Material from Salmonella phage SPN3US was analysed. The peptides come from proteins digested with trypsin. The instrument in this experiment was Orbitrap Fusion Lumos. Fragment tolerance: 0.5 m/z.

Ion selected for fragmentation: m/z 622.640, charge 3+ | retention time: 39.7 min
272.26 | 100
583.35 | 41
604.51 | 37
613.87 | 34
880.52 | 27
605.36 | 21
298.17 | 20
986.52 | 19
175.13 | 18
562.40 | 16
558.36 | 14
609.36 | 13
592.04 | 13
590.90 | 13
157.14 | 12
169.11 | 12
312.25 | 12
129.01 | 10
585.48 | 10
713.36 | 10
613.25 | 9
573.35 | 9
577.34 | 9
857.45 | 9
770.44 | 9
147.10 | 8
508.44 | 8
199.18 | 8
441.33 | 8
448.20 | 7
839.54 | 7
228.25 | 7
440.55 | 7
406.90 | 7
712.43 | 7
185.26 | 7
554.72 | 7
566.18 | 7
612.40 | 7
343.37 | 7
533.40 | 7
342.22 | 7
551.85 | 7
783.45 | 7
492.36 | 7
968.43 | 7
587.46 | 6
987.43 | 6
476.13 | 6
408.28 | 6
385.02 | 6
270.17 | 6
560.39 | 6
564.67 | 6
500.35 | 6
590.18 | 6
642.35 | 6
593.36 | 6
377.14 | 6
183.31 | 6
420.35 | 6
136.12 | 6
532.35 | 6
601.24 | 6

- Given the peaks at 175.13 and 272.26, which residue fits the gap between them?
  Gap of 97.13 observed, consistent with residue mass 97.05 for proline (P).

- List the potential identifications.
  KQEQQAGSEPAEPVDPR
Assignment confidence: 99%

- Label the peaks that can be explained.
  [(272.26, "y2"), (583.35, "y5"), (880.52, "y8"), (986.52, "b9"), (175.13, "y1"), (157.14, "y1-H2O"), (129.01, "b2++"), (713.36, "b6"), (613.25, "y12++"), (577.34, "y11++"), (857.45, "b8"), (770.44, "b7"), (712.43, "y6"), (783.45, "y7"), (987.43, "b9 M+1")]

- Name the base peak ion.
  The ion y2 gives the peak at m/z 272.26; it corresponds to the last 2 residues (PR), charge 1+.

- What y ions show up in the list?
  y1, y2, y5, y6, y7, y8, y11 and y12.

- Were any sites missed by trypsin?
  Yes, 1: after K1.

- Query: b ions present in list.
  b2, b6, b7, b8 and b9.